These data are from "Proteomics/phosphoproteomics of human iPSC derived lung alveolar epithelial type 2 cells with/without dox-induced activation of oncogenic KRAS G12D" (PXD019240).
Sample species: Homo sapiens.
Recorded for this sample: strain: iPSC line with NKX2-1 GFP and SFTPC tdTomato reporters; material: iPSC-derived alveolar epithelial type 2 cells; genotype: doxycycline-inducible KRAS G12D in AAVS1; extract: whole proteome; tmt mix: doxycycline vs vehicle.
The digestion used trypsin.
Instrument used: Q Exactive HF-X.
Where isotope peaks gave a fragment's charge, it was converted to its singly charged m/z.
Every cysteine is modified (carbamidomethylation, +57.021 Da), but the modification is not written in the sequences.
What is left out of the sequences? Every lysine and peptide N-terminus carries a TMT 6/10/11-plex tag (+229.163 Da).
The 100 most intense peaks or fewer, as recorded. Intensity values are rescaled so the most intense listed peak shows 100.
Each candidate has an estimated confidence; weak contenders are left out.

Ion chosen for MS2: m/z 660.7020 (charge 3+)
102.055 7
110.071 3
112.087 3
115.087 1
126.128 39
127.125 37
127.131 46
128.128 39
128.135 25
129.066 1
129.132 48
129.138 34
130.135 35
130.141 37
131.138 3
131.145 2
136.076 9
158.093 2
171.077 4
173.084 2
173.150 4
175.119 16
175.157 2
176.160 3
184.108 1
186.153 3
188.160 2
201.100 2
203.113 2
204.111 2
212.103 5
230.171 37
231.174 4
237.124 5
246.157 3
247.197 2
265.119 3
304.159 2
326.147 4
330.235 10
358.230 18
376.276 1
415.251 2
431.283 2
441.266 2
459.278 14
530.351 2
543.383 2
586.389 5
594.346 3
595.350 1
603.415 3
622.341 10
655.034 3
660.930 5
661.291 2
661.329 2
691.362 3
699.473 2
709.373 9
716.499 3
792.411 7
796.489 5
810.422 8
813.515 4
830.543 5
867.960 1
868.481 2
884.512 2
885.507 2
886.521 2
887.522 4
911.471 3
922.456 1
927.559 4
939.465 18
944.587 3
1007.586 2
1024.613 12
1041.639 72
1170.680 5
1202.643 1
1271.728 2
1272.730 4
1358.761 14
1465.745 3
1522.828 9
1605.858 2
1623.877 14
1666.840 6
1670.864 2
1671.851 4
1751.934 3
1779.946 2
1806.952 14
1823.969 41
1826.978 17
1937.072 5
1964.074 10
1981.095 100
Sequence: QTYSTEPNNLKAR (confidence 0.99)
Formula: C80[13C]8H144N22[15N]2O27
Monoisotopic mass: 1979.0842 Da
Error: -0.0 ppm
Matched intensity: 70%
Species: Homo sapiens
Precursor neutral mass: 1979.084 Da
Residues the ladder does not order: none
Identified fragments: 175.119 = y1+, 246.157 = y2+, 603.415 = y3+, 716.499 = y4+, 830.543 = y5+, 944.587 = y6+, 1041.639 = y7+, 1170.680 = y8+, 1271.728 = y9+, 1358.761 = y10+, 358.230 = b1+, 459.278 = b2+, 622.341 = b3+, 709.373 = b4+, 810.422 = b5+, 939.465 = b6+, 158.093 = y1-NH3+, 586.389 = y3-NH3+, 699.473 = y4-NH3+, 813.515 = y5-NH3+, 927.559 = y6-NH3+, 1024.613 = y7-NH3+, 1605.858 = y12-NH3+, 441.266 = b2-H2O+, 691.362 = b4-H2O+, 792.411 = b5-H2O+, 330.235 = a1+, 431.283 = a2+, 594.346 = a3+, 911.471 = a6+, 655.034 = precursor-NH3+++, 184.108 = int. PN-CO, 212.103 = int. PN, 237.124 = int. TY-CO, 265.119 = int. TY, 326.147 = int. PNN, 796.489 = int. PNNLK, 102.055 = immonium E, 112.087 = immonium R-NH3, 136.076 = immonium Y, 230.171 = whole tag, 126.128 = tag reporter, 127.125 = tag reporter, 127.131 = tag reporter, 128.128 = tag reporter, 128.135 = tag reporter, 129.132 = tag reporter, 129.138 = tag reporter, 130.135 = tag reporter, 130.141 = tag reporter, 131.138 = tag reporter, 131.145 = tag reporter, 231.174 = whole tag iso1, 595.350 = a3+ iso1